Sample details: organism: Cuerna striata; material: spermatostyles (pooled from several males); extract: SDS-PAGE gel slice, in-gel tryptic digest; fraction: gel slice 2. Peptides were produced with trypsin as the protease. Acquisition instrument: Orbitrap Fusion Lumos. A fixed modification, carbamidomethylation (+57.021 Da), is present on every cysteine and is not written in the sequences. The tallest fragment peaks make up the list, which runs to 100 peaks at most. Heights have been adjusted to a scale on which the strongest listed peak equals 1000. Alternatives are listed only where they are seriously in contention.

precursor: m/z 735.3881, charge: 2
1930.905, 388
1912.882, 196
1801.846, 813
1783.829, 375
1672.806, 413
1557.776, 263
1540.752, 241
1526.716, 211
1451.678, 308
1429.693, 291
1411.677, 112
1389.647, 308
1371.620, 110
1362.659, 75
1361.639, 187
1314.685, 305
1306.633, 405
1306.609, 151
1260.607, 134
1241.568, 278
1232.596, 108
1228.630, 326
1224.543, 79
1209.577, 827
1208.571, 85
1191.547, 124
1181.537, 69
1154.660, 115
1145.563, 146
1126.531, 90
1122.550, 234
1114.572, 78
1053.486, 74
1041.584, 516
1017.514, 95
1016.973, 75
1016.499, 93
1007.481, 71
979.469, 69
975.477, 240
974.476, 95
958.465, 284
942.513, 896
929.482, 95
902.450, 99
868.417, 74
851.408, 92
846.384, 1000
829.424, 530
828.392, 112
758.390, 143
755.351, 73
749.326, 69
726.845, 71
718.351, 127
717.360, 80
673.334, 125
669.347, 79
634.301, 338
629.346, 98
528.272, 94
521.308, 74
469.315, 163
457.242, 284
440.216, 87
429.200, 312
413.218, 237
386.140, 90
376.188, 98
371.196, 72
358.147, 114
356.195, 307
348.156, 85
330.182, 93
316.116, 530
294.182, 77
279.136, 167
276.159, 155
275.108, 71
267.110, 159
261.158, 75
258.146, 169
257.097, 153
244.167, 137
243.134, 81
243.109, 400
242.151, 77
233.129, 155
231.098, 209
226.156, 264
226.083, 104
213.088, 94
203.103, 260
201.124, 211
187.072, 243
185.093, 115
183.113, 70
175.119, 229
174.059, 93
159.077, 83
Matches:
#1 DAELVLAECPKPK (secure)
PTMs: only the fixed ones | Elemental formula: C64H108N16O21S | Precursor mass error: +1.4 ppm | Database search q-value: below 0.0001 | Source protein: Uncharacterized protein (g.42291, A0A1B6FCV9) | Stretches of unproven order: D1-A2, P10-K11, P12-K13
Peaks accounted for: 942.513 (y8) | 1209.577 (b11-NH3) | 829.424 (y7) | 316.116 (b3) | 1041.584 (y9) | 1306.633 (b12-NH3) | 429.200 (b4) | 226.156 (y2-H2O) | 187.072 (b2) | 469.315 (y4) | 758.390 (y6) | 244.167 (y2) | 1154.660 (y10) | 629.346 (y5) | 528.272 (b5) | 159.077 (a2)